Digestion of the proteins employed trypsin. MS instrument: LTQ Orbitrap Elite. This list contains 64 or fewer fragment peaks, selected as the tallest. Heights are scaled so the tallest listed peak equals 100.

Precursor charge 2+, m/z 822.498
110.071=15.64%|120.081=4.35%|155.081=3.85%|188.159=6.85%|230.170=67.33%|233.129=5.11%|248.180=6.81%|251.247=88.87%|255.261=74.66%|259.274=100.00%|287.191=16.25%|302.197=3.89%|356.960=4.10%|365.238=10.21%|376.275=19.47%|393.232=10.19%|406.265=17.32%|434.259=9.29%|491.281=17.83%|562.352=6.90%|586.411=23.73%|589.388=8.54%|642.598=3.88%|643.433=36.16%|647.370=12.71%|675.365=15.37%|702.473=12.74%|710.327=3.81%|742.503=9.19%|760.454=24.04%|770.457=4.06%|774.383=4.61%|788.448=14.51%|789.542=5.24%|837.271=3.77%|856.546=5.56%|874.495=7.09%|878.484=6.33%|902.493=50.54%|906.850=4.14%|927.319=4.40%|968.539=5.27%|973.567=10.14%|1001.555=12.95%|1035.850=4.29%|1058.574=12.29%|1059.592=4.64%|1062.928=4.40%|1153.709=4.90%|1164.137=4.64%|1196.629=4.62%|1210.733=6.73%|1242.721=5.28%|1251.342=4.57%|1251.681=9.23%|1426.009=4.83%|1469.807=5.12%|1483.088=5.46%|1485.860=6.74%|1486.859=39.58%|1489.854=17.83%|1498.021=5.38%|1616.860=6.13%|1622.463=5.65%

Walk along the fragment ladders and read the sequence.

With m/z 822.498 and charge 2+, the precursor has a neutral mass of 1642.981 Da.

y series (read from the C-terminus; start 19.018, water plus a proton):
y1 376.275: +357.257 = K(+229.16)
y3 586.411: +210.136 = a gap (could be L/I + P, in either order)
y4 643.433: +57.022 = G
y5 742.503: +99.070 = V
y6 856.546: +114.043 = N
y(n) 1153.709: +297.163 = an unread stretch
y(n) 1210.733: +57.024 = G
Mass difference, last y ion to MH+: 433.26 = a gap (could be F + G, after taking off the terminal +229.16, in either order)

Stepping through the b ions from the N-terminus, beginning from a proton (1.007):
b1 287.191: +286.184 = G with the terminal +229.16
b2 434.259: +147.068 = F
b3 491.281: +57.022 = G
b5 675.365: +184.084 = a gap (could be P + S, in either order)
b6 788.448: +113.083 = L/I
b7 902.493: +114.045 = N
b8 1001.555: +99.062 = V
b9 1058.574: +57.019 = G
From the last b ion to the whole peptide (MH+ - H2O): 567.40 = an unread stretch

What the steps support is [+229.1629]-GFG[gap 184.084]LNVG[gap 210.136]K[+229.1629]; they leave the rest open. Mass does not tell L from I, so L stands for either.

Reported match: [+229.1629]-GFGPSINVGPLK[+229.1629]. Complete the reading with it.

184.084: PS, 184.085 by calculation
210.136: PL, 210.137 by calculation
The whole peptide comes to 1642.981 Da, against 1642.981 measured.

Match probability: 99%
Annotated peaks:
imm F: 120.081
tag ion: 230.170
b1+: 287.191
y1+: 376.275
a2+: 406.265
b2+: 434.259
b3+: 491.281
y3+: 586.411
y4+: 643.433
a5+: 647.370
b5+: 675.365
y5+: 742.503
a6+: 760.454
b6+: 788.448
y6+: 856.546
a7+: 874.495
b7+: 902.493
a8+: 973.567
b8+: 1001.555
b9+: 1058.574
y9+: 1153.709
y10+: 1210.733
b11-NH3+: 1251.681